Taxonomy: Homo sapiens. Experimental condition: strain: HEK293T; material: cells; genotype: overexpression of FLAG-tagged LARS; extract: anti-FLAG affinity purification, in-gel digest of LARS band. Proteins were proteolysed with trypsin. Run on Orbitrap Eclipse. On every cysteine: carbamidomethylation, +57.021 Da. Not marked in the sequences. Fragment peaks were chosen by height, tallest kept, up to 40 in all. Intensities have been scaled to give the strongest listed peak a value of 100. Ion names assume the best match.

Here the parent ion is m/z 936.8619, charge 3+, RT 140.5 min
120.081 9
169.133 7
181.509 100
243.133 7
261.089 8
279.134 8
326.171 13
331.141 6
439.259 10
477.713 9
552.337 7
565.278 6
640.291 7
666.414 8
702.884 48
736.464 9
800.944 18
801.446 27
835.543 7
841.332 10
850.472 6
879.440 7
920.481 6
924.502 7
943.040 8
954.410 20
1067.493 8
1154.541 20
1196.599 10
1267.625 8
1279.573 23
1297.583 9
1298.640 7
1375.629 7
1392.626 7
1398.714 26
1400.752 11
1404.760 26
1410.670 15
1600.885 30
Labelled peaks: y5 (666.414); y7 +EE (924.502); y12 (1404.760); y12++ (702.884); y14 +PV (1600.885); y14++ (800.944); y15++ +V (850.472); b2 +EM (261.089); internal PLD (326.171); internal IPLD (439.259); internal PLDLL (552.337); y14++ M+1 (801.446)
Ranking:
1) EMIPLDLLLAVPVPGVNIEEHLQLR: 0.90
Elemental formula: C128H214N32O36S
Calculated mass: 2807.5619 Da
Mass error: +0.7 ppm
Bonds covered: 6 of 24
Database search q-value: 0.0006
Protein match: E3 ubiquitin-protein ligase MYCBP2 (MYCBP2, O75592)
Species: Homo sapiens
Neutral mass: 2807.564 Da
Order not fixed by the main ion series: E1-M2, I3-A10, P12-V13, P14-I18, H21-R25